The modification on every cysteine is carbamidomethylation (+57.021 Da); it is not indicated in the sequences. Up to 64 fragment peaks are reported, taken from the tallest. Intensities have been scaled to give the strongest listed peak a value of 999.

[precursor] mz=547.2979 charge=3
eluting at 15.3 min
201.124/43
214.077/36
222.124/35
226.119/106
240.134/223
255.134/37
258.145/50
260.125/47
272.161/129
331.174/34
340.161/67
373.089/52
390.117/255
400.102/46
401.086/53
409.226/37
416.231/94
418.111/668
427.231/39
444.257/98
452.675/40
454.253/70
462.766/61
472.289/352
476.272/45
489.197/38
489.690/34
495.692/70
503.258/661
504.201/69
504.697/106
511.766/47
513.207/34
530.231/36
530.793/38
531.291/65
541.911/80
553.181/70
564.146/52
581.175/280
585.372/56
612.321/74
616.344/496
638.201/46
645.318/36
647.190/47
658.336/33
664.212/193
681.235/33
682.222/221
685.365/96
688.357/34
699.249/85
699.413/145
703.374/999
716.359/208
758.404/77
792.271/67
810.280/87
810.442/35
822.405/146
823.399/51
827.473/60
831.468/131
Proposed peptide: KPASSSSAPQNIPK(+72.02)R [low, 40%]; other [low, 60%]
Peak assignments: 454.253 y7-NH3++, 462.766 y7++, 472.289 y3, 585.372 y4, 645.318 b7, 699.413 y5, 716.359 b8, 810.442 y6-NH3, 827.473 y6

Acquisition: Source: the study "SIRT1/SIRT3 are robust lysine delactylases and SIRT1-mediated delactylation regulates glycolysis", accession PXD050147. The sample was sourced from Homo sapiens. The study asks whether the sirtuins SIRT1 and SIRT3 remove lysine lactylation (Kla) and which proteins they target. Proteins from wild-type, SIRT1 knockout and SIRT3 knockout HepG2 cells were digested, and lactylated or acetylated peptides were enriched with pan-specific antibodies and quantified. The peptides come from proteins digested with trypsin. Fragment spectra were generated by HCD and measured on Q Exactive HF.